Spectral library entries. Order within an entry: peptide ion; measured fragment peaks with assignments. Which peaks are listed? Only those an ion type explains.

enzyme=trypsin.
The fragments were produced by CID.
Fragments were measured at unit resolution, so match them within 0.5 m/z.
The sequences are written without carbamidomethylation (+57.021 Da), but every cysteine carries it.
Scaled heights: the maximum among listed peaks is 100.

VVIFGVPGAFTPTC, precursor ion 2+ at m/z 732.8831
```text
377.0 Th / 11 "y3";
478.0 Th / 19 "y4";
478.9 Th / 4 "y4 isotope";
516.1 Th / 8 "b5";
517.1 Th / 2 "b5 isotope";
587.2 Th / 5 "a6";
615.2 Th / 79 "b6";
616.1 Th / 40 "b6 isotope";
625.1 Th / 5 "y5";
695.9 Th / 20 "y6";
697.0 Th / 3 "y6 isotope";
840.2 Th / 5 "b9";
841.2 Th / 3 "b9 isotope";
850.1 Th / 100 "y8";
851.0 Th / 58 "y8 isotope";
987.3 Th / 15 "b10";
1006.2 Th / 7 "y10";
1007.2 Th / 4 "y10 isotope";
1088.3 Th / 11 "b11";
1089.2 Th / 9 "b11 isotope"
```
Est. probability: 95%